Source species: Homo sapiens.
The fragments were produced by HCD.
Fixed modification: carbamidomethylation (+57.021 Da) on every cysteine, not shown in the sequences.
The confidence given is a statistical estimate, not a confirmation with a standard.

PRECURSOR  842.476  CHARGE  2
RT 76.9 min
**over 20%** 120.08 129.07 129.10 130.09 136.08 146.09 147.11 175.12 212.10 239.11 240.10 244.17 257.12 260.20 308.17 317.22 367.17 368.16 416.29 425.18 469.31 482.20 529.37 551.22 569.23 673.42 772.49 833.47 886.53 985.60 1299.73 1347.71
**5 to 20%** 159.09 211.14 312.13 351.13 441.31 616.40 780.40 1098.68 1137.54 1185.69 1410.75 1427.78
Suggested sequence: QQQGGSIVNVGSIVGLK [0.99]
Mods: none | Species: Homo sapiens
Ion assignments:
129.10: y1-H2O
130.09: y1-NH3
147.11: y1
239.11: b2-H2O
240.10: b2-NH3
257.12: b2
260.20: y2
317.22: y3
367.17: b3-H2O
368.16: b3-NH3
416.29: y4
425.18: b4-NH3
482.20: b5-NH3
529.37: y5
569.23: b6-NH3
616.40: y6
673.42: y7
772.49: y8
780.40: b8-H2O
833.47: precursor-H2O 2+
886.53: y9
985.60: y10
1098.68: y11